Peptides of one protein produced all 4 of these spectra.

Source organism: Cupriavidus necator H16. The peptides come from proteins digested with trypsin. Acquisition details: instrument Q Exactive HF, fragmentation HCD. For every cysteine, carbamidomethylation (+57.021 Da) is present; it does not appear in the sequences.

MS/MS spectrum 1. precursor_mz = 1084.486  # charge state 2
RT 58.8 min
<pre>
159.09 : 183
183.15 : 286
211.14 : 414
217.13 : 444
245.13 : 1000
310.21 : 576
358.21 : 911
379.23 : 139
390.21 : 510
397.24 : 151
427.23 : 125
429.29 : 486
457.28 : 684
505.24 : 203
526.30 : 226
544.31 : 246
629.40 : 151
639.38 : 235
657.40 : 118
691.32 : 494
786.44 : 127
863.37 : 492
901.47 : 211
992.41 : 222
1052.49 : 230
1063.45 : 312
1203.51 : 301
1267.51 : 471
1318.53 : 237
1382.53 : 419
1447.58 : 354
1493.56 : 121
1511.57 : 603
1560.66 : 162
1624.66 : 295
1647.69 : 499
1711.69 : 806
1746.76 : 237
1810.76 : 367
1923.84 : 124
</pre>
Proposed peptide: FPIVSIEDGM[+15.9949]AEGDWDGWK
How sure: secure, 99%
Annotation:
245.13 → b2
358.21 → b3
1711.69 → y15
457.28 → b4
1511.57 → y13
310.21 → internal-PIV
390.21 → y3
1647.69 → y15-CH4SO
691.32 → y5
863.37 → y7
429.29 → a4
1267.51 → y11
217.13 → a2
1382.53 → y12
211.14 → internal-PI
1810.76 → y16
1447.58 → y13-CH4SO
1063.45 → y9
1203.51 → y11-CH4SO
1624.66 → y14
183.15 → internal-PI-CO
544.31 → b5
1746.76 → y16-CH4SO
1318.53 → y12-CH4SO
639.38 → b6-H2O
1052.49 → precursor-CH4SO^2
526.30 → b5-H2O
992.41 → y8
901.47 → b8
505.24 → y4
159.09 → immonium W
1560.66 → y14-CH4SO
397.24 → internal-PIVS
629.40 → a6
786.44 → b7
1923.84 → y17
1493.56 → y13-H2O
657.40 → b6

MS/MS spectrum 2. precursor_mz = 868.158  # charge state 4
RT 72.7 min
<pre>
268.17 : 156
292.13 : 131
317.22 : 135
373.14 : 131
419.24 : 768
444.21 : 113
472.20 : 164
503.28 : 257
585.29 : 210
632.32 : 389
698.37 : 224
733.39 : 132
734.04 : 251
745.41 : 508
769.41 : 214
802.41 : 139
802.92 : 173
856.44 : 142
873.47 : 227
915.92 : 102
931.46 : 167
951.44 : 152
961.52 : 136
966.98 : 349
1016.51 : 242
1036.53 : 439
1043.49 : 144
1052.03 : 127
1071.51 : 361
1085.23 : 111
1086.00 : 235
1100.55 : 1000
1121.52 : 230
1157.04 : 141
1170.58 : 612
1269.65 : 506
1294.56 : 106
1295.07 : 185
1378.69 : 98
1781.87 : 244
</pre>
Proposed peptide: AGEDVLLALDCAASEFYHEGEGVYQLEGEGLK
How sure: secure, 99%
Annotation:
745.41 → y7
1036.53 → y9
632.32 → y6
1071.51 → y29^3
503.28 → y5
1086.00 → y19^2
1121.52 → y20^2
873.47 → y8
698.37 → b7
769.41 → b8
585.29 → b6
1295.07 → y23^2+i
472.20 → b5
856.44 → y8-NH3
1157.04 → y21^2
317.22 → y3
292.13 → internal-YQ
373.14 → b4
444.21 → a5
1294.56 → y23^2
1378.69 → y13

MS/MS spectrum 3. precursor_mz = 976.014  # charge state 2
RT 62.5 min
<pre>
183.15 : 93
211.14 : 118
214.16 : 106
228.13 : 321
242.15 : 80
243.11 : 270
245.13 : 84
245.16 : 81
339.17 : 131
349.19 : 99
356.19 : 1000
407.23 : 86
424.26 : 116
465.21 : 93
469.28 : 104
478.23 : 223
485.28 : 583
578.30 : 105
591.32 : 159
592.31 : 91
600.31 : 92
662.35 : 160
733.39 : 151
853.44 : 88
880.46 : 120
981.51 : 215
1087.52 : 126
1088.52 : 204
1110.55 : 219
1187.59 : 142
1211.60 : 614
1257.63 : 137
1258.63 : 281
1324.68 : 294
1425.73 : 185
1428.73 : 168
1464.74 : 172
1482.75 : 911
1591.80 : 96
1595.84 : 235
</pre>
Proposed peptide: INQIGTLTETFAAIEMAK
How sure: secure, 99%
Annotation:
356.19 → b3
1482.75 → y14
1211.60 → y11
228.13 → b2
1324.68 → y12
243.11 → internal-NQ
1595.84 → y15
478.23 → y4
1110.55 → y10
981.51 → y9
1425.73 → y13
1464.74 → y14-H2O
662.35 → y6
591.32 → y5
733.39 → y7
339.17 → b3-NH3
880.46 → y8
214.16 → internal-QI-CO
469.28 → b4
349.19 → y3
853.44 → y16-H2O^2
242.15 → internal-QI

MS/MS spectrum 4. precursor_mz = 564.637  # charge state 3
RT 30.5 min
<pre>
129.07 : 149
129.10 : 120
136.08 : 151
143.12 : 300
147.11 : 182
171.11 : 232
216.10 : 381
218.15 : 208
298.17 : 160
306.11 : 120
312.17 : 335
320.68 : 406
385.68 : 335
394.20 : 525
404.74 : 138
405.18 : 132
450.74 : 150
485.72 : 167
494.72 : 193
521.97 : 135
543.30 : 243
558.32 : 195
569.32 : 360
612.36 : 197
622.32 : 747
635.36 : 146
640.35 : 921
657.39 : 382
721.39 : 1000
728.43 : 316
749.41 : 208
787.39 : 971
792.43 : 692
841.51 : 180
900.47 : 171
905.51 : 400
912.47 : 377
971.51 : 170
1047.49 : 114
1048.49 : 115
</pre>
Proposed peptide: GRLGANAM[+15.9949]LAVSM[+15.9949]AVAK
How sure: secure, 99%
Annotation:
721.39 → y7
787.39 → b8
640.35 → b7
622.32 → y6
792.43 → y8
394.20 → b8^2
320.68 → b7^2
905.51 → y9
657.39 → y7-CH4SO
569.32 → b6
312.17 → b7-NH3^2
385.68 → b8-NH3^2
728.43 → y8-CH4SO
143.12 → internal-LG-CO
543.30 → precursor-CH4SO^3
171.11 → internal-LG
218.15 → y2
612.36 → a7
558.32 → y6-CH4SO
147.11 → y1
841.51 → y9-CH4SO
900.47 → b9
971.51 → b10
450.74 → b9^2
129.07 → internal-GA
405.18 → internal-AVSM[+15.9949]
129.10 → y1-H2O
306.11 → internal-SM[+15.9949]A

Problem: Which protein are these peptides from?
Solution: Enolase (eno, Q0KCE2).

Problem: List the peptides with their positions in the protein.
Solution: GRLGANAMLAVSMAVAK (104-120), AGEDVLLALDCAASEFYHEGEGVYQLEGEGLK (233-264), FPIVSIEDGMAEGDWDGWK (281-299), INQIGTLTETFAAIEMAK (340-357).

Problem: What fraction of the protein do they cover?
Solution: 86 of 429 residues, which is 20%.